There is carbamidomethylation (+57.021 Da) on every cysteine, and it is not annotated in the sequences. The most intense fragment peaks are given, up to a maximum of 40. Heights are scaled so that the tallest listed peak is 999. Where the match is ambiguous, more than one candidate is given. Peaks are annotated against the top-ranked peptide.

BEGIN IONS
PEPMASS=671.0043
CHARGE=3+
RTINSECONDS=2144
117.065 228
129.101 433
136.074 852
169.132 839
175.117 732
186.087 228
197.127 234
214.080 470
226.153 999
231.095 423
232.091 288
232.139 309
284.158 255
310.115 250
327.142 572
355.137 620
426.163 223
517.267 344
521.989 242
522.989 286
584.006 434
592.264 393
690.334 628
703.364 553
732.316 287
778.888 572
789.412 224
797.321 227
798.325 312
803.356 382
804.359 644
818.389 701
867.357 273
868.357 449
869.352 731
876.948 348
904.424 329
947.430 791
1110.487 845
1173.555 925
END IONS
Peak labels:
  690.334 y6+
  789.412 y7+
  1173.555 y11+
  778.888 y15++
  876.948 y17++
  129.101 y1-H2O+
  231.095 a2+
First choice: EEPVSAPKPDATVAQNTEK
Estimated confidence: probable, 90%
Lower-ranked matches: -
PTMs: none
Elemental formula: C85H139N23O33
Intensity explained: 19%
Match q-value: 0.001
Neutral mass: 2009.991 Da
Stretches of unproven order: P3-V4, S5-K8, P9-T12, A14-K19

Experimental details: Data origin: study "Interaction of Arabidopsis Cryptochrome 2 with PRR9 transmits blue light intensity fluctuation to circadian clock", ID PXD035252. Species sampled: Arabidopsis thaliana. Recorded for this sample: genotype: PRR9:PRR9-GFP transgenic; material: seedlings; treatment: blue light 40 µmol m-2 s-1; time: 5 h blue light from ZT0 (ZT5); medium: MS medium with 3% sucrose; extract: GFP-Trap immunoprecipitation of PRR9-GFP, on-bead trypsin digest. Digested with trypsin. The measurements used Orbitrap Fusion Lumos as the mass spectrometer and HCD for fragmentation.